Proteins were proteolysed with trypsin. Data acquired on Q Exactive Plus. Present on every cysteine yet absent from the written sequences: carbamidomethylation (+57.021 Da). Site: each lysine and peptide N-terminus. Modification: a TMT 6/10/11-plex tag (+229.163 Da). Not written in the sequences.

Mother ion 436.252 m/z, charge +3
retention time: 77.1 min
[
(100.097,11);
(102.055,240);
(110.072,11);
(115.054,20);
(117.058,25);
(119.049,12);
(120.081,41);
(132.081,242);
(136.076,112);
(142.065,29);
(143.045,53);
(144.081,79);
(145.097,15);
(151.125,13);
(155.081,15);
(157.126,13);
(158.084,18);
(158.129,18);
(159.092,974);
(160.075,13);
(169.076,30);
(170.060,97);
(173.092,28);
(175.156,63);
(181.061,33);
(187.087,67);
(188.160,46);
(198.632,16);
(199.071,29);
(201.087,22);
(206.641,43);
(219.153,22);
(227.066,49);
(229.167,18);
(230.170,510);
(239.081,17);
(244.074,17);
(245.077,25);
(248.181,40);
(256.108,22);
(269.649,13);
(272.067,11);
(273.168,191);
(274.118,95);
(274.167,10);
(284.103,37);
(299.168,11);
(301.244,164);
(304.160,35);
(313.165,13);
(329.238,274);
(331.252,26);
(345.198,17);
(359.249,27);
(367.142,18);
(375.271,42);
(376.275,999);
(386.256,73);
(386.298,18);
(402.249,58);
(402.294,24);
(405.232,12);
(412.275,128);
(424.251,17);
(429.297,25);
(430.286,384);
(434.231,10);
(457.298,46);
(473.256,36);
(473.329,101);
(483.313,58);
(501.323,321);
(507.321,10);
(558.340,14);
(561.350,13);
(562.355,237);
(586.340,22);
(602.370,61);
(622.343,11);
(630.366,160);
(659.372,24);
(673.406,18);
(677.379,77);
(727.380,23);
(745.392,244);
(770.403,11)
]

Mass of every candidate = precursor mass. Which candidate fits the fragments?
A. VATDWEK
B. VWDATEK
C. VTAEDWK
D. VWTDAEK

C, VTAEDWK.

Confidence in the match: 98%
Ion assignments:
mz,ion
376.275,y1
562.355,y2
677.379,y3
329.238,b1
430.286,b2
501.323,b3
630.366,b4
745.392,b5
359.249,y1-NH3
273.168,y2-NH3++
659.372,y3-H2O
412.275,b2-H2O
483.313,b3-H2O
727.380,b5-H2O
301.244,a1
402.294,a2
473.329,a3
602.370,a4
145.097,int. TA-CO
155.081,int. TA-H2O
173.092,int. TA
201.087,int. AE
227.066,int. ED-H2O
245.077,int. ED
102.055,imm E
159.092,imm W
230.170,cleaved tag